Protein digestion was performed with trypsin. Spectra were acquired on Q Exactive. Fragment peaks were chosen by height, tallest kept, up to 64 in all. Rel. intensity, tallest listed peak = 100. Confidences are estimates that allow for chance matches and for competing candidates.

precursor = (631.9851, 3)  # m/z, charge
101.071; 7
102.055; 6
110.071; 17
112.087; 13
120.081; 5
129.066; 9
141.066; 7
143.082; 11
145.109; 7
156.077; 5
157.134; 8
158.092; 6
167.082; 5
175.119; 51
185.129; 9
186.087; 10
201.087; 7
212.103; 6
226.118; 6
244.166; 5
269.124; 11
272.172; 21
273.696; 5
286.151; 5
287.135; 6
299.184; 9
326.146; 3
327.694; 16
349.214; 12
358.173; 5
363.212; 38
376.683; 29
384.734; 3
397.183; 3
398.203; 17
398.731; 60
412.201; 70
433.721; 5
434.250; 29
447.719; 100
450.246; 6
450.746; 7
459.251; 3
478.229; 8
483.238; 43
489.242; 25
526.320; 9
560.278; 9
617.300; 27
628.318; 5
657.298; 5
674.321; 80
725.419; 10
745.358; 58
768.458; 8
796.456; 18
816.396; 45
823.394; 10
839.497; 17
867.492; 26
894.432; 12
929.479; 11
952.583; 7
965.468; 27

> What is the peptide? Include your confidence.
[iTRAQ4plex]-RVGS[Phospho]AGAAALAAGGAGGAER
Certainty: 99%

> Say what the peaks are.
175.119 -> y1+; 489.242 -> y5+; 560.278 -> y6+; 617.300 -> y7+; 674.321 -> y8+; 745.358 -> y9+; 816.396 -> y10+; 929.479 -> y11+; 376.683 -> b6++; 823.394 -> b7+; 412.201 -> b7++; 894.432 -> b8+; 447.719 -> b8++; 965.468 -> b9+; 483.238 -> b9++; 158.092 -> y1-NH3+; 286.151 -> y2-H2O+; 287.135 -> y2-NH3+; 358.173 -> y3-NH3+; 657.298 -> y8-NH3+; 526.320 -> b4-H3PO4+; 299.184 -> b5-H3PO4++; 327.694 -> b6-H3PO4++; 725.419 -> b7-H3PO4+; 363.212 -> b7-H3PO4++; 796.456 -> b8-H3PO4+; 398.731 -> b8-H3PO4++; 867.492 -> b9-H3PO4+; 434.250 -> b9-H3PO4++; 101.071 -> int AG-CO; 129.066 -> int AG; 143.082 -> int AA; 157.134 -> int AL-CO; 185.129 -> int AL; 186.087 -> int AGG; 201.087 -> int AE; 102.055 -> E immonium; 112.087 -> R-NH3 immonium; 145.109 -> whole tag

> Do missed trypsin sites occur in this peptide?
1 found, after R1.